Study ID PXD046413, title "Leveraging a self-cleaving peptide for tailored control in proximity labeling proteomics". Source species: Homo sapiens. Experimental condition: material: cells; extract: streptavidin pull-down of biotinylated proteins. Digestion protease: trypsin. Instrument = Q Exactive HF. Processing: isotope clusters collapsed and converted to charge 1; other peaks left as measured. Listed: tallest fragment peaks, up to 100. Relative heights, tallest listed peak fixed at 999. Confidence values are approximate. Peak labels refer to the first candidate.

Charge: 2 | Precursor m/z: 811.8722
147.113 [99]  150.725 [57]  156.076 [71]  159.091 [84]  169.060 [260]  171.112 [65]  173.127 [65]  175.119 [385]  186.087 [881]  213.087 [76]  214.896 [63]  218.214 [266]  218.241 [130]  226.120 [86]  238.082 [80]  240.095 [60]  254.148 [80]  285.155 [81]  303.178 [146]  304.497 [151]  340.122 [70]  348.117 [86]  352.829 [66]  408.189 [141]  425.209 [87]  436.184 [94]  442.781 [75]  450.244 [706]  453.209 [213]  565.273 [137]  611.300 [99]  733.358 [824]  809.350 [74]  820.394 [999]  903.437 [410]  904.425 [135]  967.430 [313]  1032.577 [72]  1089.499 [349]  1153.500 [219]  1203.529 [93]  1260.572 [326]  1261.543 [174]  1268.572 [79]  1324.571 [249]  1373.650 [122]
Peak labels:
- 175.119: y1 +R
- 303.178: y2 +Q
- 450.244: y3 +F
- 565.273: y4 +D
- 733.358: y6 +PA
- 820.394: y7 +S
- 967.430: y8 +M(+15.99)
- 1153.500: y9 +W
- 1324.571: y11 +GN
- 186.087: b2 +GQ
- 903.437: y8-CH4SO
- 1260.572: y11-CH4SO
- 1373.650: y12-CH4SO
- 169.060: b2-NH3
- 453.209: b5-NH3
- 171.112: internal LG
- 285.155: internal LGN
- 159.091: imm(W)
Proposed peptides:
1. GQLGNWM(+15.99)SPADFQR (99%)
Modified residues: oxidation on M7
Molecular formula: C70H103N21O22S
Mass error: -0.5 ppm
Explained intensity: 68%
Neutral mass: 1621.730 Da
Residues the ladder does not order: G1-Q2, G4-N5, P9-A10